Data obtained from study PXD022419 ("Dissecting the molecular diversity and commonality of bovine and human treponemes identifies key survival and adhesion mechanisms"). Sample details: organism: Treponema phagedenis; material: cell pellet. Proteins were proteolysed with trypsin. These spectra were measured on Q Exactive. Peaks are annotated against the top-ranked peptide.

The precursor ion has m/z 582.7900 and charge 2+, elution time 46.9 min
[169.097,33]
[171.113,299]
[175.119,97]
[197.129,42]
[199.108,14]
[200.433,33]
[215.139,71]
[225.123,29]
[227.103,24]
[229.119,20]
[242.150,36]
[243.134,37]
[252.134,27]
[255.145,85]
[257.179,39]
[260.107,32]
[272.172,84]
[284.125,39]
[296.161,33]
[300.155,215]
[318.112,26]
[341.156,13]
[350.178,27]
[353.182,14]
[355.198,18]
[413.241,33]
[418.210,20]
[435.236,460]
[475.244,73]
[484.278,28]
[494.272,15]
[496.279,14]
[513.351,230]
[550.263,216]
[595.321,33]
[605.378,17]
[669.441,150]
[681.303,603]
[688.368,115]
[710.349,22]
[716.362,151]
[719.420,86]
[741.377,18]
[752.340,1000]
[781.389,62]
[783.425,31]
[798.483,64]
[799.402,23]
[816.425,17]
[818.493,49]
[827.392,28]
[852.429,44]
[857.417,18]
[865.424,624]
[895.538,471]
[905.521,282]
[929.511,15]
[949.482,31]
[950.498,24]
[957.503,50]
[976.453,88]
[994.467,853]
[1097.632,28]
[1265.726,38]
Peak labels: 175.119 y1 +R, 272.172 y2 +P, 435.236 y3 +Y, 550.263 y4 +D, 681.303 y5 +M, 341.156 y5++, 752.340 y6 +A, 865.424 y7 +L, 994.467 y8 +E, 171.113 b2 +AV, 300.155 b3 +E, 413.241 b4 +L, 484.278 b5 +A, 255.145 y2-NH3, 418.210 y3-NH3, 976.453 y8-H2O, 215.139 int. EL-CO, 225.123 int. EL-H2O, 229.119 int. VE, 243.134 int. EL, 318.112 int. AMD
Hits: {"AVELAMDYPR": "almost certain, 99%"}
Theoretical neutral mass: 1163.5645 Da
Precursor mass error: +0.8 ppm
Bond coverage: 8 of 9
From protein: ABC transporter, solute-binding protein (FUT82_03370, A0A0B7GUR3)
Protein positions: 476-485
Measured neutral mass: 1163.565 Da
Residues whose order the peaks leave open: A1-V2